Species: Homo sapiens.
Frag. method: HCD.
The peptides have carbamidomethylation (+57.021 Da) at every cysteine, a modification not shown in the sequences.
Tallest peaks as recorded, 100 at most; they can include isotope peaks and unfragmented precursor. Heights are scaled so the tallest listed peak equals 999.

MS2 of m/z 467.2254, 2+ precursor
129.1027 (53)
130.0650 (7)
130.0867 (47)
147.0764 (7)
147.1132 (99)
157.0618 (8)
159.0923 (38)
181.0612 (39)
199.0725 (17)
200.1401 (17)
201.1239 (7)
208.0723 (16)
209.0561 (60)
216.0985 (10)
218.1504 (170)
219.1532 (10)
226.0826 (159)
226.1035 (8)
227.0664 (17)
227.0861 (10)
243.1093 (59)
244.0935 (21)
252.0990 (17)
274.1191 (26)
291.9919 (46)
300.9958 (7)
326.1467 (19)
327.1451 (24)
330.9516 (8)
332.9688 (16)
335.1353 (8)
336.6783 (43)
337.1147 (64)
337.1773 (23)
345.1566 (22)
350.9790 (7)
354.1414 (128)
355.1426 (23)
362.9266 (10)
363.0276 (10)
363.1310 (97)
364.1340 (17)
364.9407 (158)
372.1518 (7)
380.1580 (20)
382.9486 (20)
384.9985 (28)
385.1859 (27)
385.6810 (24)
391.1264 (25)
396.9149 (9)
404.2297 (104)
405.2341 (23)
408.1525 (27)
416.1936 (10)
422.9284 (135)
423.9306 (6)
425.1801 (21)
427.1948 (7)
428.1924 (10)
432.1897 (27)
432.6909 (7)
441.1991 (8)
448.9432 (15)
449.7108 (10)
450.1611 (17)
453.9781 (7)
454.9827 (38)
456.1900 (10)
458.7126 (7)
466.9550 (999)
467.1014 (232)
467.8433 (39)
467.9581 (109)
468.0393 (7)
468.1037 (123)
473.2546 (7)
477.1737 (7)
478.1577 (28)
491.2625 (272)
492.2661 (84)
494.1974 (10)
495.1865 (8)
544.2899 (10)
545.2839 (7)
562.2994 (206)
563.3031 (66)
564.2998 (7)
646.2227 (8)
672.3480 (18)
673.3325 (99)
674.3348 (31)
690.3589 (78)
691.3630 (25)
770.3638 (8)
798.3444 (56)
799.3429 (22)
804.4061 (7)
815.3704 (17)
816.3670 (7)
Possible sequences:
- ENQASWAK, secure
Chemical formula: C40H60N12O14
Theoretical neutral mass: 932.4352 Da
Cleavages seen: 7 of 7
Source protein: Jupiter microtubule associated homolog 1 (JPT1, Q9UK76)
Taxon: Homo sapiens
Residues whose order the peaks leave open: none
Labelled peaks:
491.2625: y4
562.2994: y5
218.1504: y2
226.0826: b2-H2O
354.1414: b3-H2O
404.2297: y3
673.3325: y6-NH3
147.1132: y1
492.2661: y4 isotope
690.3589: y6
563.3031: y5 isotope
243.1093: internal NQ
129.1027: y1-H2O
130.0867: y1-NH3
336.6783: y6-H2O²⁺
159.0923: imm(W)
674.3348: y6-NH3 isotope
274.1191: internal SW
691.3630: y6 isotope
327.1451: internal ASW-H2O
355.1426: b3-H2O isotope
337.1773: y6-H2O²⁺ isotope
405.2341: y3 isotope
345.1566: internal ASW
244.0935: b2
425.1801: b4-H2O
672.3480: y6-H2O
227.0664: b2-NH3
200.1401: y2-H2O
216.0985: a2
227.0861: b2-H2O isotope
544.2899: y5-H2O
219.1532: y2 isotope
416.1936: internal ASWA
372.1518: b3
458.7126: prec-NH3²⁺
473.2546: y4-H2O
804.4061: y7
201.1239: y2-NH3